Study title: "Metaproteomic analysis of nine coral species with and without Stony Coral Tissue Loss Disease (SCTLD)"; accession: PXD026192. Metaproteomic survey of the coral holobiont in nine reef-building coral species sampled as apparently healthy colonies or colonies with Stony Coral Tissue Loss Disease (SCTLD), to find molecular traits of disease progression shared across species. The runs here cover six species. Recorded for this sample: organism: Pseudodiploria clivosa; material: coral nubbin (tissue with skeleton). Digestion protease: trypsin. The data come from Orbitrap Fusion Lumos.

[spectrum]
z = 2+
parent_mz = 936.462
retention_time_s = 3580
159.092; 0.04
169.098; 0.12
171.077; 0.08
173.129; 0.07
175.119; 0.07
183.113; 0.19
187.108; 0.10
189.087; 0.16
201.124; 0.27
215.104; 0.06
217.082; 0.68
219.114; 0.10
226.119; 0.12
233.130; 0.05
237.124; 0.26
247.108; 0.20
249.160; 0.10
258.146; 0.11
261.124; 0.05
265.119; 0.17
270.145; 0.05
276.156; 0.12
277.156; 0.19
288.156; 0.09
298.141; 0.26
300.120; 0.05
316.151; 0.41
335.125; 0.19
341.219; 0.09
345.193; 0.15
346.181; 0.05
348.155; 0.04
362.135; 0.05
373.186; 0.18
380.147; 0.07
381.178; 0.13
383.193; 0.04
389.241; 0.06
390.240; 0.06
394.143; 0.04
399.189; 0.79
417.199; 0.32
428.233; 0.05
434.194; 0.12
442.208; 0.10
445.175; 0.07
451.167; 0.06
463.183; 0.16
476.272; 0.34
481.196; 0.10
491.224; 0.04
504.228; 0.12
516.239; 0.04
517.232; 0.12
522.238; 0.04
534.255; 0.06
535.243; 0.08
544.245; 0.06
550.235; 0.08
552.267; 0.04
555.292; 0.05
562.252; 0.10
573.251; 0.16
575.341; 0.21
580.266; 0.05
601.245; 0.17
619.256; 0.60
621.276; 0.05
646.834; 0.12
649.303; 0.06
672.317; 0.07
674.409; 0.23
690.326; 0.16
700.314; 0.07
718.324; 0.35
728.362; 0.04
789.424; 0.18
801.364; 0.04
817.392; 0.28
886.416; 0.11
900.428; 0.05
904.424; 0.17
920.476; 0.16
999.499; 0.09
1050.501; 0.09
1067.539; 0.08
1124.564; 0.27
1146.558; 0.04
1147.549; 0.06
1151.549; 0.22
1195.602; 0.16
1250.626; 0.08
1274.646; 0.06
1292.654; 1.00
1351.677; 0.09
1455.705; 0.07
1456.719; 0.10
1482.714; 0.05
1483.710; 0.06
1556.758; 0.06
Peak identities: 169.10: int(PA); 173.13: int(VT-CO); 183.11: int(VT-H2O); 187.11: int(VS); 189.09: a2; 201.12: int(VT); 215.10: int(DV); 217.08: b2; 226.12: int(PAG); 233.13: int(YP-CO); 237.12: int(TY-CO); 247.11: int(TY-H2O); 258.15: y2-H2O; 261.12: int(YP); 265.12: int(TY); 276.16: y2; 288.16: a3; 298.14: b3-H2O; 316.15: b3; 373.19: int(PAGF); 389.24: y3; 394.14: int(FMD); 399.19: b4-H2O; 417.20: b4; 451.17: int(GFMD); 476.27: y4; 504.23: int(PAGFM); 552.27: a5; 562.25: b5-H2O; 575.34: y5; 580.27: b5; 619.26: int(PAGFMD); 646.83: y12²⁺; 674.41: y6; 728.36: y13²⁺; 789.42: y7; 920.48: y8; 1067.54: y9; 1124.56: y10; 1195.60: y11; 1274.65: y12-H2O; 1292.65: y12; 1455.71: y13; 1456.72: y13 iso1; 1556.76: y14
Leading candidate: TDVTYPAGFMDVVSIEK
Probability correct: 99%
Elemental formula: C84H130N18O28S; Theoretical neutral mass: 1870.9023 Da; Explained intensity: 63%; Backbone bonds with an ion: 14 of 16; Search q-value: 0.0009